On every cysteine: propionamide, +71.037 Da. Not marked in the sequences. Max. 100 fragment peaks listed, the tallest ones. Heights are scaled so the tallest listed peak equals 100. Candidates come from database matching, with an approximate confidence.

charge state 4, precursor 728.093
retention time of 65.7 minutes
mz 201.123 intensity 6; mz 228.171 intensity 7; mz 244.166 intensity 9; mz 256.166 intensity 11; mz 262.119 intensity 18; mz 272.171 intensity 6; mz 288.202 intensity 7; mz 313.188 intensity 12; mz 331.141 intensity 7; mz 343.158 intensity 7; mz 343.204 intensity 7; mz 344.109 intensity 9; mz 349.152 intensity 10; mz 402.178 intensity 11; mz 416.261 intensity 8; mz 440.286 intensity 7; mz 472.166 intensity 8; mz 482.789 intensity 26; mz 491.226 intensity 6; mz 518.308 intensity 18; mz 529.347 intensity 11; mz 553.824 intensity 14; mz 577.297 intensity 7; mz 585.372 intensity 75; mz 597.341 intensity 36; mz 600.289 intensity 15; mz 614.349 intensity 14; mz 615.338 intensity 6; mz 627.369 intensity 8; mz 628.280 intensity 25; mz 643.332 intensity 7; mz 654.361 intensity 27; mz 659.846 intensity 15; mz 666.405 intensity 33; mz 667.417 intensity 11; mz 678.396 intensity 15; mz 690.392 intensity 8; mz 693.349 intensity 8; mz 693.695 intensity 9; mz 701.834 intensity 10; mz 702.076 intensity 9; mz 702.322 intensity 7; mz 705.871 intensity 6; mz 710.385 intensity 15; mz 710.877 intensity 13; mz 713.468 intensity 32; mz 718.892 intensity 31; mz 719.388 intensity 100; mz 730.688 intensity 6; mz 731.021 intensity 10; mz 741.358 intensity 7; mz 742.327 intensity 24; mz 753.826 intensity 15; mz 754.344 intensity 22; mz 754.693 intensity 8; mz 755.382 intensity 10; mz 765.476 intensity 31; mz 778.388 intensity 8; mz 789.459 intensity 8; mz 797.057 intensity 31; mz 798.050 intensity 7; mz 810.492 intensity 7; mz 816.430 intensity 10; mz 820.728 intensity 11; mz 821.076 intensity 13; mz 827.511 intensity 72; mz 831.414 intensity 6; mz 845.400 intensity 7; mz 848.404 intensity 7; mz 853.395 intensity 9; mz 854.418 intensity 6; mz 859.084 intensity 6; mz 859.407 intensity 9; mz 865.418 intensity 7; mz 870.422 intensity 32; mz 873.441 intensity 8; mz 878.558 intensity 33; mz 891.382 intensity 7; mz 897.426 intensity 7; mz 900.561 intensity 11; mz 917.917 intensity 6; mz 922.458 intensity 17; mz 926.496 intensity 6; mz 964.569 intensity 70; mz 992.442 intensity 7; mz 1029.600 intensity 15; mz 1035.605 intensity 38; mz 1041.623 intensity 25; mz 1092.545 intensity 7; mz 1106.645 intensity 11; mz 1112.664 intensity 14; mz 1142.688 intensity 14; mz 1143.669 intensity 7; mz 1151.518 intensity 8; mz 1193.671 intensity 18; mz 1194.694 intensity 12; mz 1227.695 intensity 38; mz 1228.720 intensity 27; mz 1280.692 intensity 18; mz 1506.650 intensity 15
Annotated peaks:
m/z 244.166: y2
m/z 1151.518: y9
m/z 1506.650: y12
m/z 753.826: y12 2+
m/z 891.382: y15 2+
m/z 256.166: b3
m/z 440.286: b5
m/z 228.171: a3
Suggested sequence: LAALALASSENSSSTPEECEEMSEKPK
Est. probability: 90%
Not ruled out: nothing close
Modified residues: only the fixed ones | Elemental formula: C119H197N31O49S2 | Theoretical neutral mass: 2908.3318 Da | Explained intensity: 5% | Bond coverage: 6 of 26 | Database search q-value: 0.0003 | Protein match: Nucleolar protein 56 (NOP56, O00567) | Position in protein: 454-480 | Organism: Homo sapiens | Residues whose order the peaks leave open: L1-A3, L4-A5, L6-S12, S13-T15, P16-E18, C19-K25, P26-K27

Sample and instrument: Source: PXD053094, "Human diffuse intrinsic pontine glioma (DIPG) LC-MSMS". Sample: Homo sapiens. Experimental condition: material: anti-Flag immunoprecipitate from whole-cell lysate; extract: Flag affinity pull-down, SDS-PAGE gel bands. Protease for the digest: trypsin. Precursors were fragmented using HCD; instrument: Q Exactive HF.